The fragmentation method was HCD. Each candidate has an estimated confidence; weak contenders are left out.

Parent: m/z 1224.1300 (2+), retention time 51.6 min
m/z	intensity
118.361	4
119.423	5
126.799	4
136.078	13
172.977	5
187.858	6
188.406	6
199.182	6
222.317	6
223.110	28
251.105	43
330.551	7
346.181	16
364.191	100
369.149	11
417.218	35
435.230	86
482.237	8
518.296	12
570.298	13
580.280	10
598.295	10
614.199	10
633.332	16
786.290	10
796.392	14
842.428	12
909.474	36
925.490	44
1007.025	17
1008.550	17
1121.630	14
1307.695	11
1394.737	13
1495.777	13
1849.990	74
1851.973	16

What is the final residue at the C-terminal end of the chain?
K = lysine.

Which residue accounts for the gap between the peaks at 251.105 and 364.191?
Difference 113.086, in line with leucine or isoleucine (L/I) (residue mass 113.084).

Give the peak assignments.
136.078 [imm. Y]; 223.110 [a2]; 251.105 [b2]; 346.181 [b3-18]; 364.191 [b3]; 417.218 [b4-18]; 435.230 [b4]; 518.296 [y5]; 570.298 [a5]; 580.280 [b5-18]; 598.295 [b5]; 633.332 [y6]; 796.392 [y7]; 909.474 [y8]; 925.490 [y18^2]; 1007.025 [y19^2]; 1008.550 [y9]; 1121.630 [y10]; 1307.695 [y12]; 1394.737 [y13]; 1495.777 [y14]; 1849.990 [y18]

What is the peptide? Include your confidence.
1. SYLAYPGSLTSGEIVLYDGNSLK (99%)

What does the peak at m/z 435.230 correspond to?
m/z 435.230 = b4; the first 4 residues (SYLA), charge 1+.

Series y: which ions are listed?
y5, y6, y7, y8, y9, y10, y12, y13, y14, y18 and y19.